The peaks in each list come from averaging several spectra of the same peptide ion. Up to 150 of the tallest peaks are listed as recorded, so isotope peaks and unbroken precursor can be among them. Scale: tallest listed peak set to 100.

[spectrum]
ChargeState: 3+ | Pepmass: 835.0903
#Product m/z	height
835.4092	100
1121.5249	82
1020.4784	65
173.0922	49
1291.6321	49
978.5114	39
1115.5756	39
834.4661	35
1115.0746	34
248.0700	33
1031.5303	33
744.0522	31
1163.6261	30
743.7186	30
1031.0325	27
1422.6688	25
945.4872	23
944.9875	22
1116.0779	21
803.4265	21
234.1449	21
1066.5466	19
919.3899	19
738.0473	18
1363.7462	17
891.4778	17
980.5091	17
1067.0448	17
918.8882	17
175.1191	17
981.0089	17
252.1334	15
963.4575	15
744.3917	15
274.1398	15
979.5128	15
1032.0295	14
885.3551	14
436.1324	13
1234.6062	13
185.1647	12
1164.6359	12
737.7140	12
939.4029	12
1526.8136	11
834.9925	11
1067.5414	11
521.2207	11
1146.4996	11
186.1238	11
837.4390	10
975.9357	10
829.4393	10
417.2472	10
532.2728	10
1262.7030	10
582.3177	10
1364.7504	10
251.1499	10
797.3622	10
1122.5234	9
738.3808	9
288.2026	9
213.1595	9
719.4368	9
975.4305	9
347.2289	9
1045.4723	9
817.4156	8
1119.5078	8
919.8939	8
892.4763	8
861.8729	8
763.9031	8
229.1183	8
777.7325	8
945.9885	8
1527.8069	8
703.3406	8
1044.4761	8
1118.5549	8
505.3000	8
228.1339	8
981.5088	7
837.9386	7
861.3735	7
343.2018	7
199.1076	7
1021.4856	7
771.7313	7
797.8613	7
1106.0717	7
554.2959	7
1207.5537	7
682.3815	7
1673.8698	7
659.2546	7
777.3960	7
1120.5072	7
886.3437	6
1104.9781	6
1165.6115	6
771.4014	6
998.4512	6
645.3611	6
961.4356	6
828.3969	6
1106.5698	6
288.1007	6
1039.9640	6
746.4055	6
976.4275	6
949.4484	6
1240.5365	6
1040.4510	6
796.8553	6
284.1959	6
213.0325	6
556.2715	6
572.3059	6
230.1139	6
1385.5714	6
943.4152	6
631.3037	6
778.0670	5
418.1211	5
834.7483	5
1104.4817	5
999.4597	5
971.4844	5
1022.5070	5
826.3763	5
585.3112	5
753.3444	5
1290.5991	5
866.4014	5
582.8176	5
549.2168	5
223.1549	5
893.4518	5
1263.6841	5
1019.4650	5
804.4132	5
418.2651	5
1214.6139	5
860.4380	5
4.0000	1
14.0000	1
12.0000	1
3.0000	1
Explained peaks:
234.1449  y2 +SK
347.2289  y3 +I
418.2651  y4 +A
505.3000  y5 +S
719.4368  y7 +TL
891.4778  y9 +GD
978.5114  y10 +S
1263.6841  y12 +VK(cm)
744.0522  y21+++
777.7325  y22+++ +T
173.0922  b2 +TA
274.1398  b3 +T
893.4518  y16-NH3++
1022.5070  y19-H2O++
1121.5249  b11-H2O
556.2715  internal PATASQ
744.3917  y21+++ isotope
778.0670  y22+++ isotope
892.4763  y9 isotope
979.5128  y10 isotope
980.5091  y10 2nd isotope
981.5088  y10 3rd isotope
1122.5234  b11-H2O isotope
Leading candidate: TATPATASQFYTVK(cm)SGDTLSAISK [0.90]
Modifications: carboxymethylation on K14
Monoisotopic mass: 2502.2490 Da
From protein: Potassium binding protein Kbp (kbp, P0ADE6)
Location: 89-112
Protein's organism: Escherichia coli
Residues the ladder does not order: T1-A2, P4-T12, V13-K14, G16-D17, T18-L19, S23-K24

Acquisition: The specimen is from Escherichia coli. How were the ions fragmented? By HCD.